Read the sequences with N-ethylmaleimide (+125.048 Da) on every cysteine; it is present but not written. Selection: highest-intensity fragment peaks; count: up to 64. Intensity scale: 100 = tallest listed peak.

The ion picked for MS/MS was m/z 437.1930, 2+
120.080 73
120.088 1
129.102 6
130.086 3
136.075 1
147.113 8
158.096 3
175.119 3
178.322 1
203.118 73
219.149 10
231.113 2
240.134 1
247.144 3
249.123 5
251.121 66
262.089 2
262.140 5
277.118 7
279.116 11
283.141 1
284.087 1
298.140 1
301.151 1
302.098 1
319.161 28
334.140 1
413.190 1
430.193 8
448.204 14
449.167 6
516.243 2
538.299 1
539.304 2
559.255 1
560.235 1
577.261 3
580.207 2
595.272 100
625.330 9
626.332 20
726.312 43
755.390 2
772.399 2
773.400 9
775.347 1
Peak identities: 147.11 -> y1 +K, 262.14 -> y2 +D, 319.16 -> y3 +G, 448.20 -> y4 +E, 595.27 -> y5 +F, 298.14 -> y5²⁺, 726.31 -> y6 +M, 279.12 -> b2 +FM, 129.10 -> y1-H2O, 130.09 -> y1-NH3, 301.15 -> y3-H2O, 430.19 -> y4-H2O, 577.26 -> y5-H2O, 251.12 -> a2, 249.12 -> internal FE-CO, 277.12 -> internal FE, 284.09 -> internal EGD-H2O, 302.10 -> internal EGD, 334.14 -> internal FEG, 449.17 -> internal FEGD, 120.08 -> F immonium
Interpretation: FMFEGDK (confidence 99%)
Chemical formula: C40H56N8O12S
Theoretical neutral mass: 872.3738 Da
Matched intensity: 72%
Backbone bonds with an ion: 6 of 6
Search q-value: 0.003
Observed mass: 872.371 Da

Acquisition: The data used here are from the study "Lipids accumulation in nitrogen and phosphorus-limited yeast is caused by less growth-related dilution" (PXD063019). The study covers Yarrowia lipolytica and Rhodotorula toruloides. The digestion used trypsin. MS2 fragmentation method: HCD.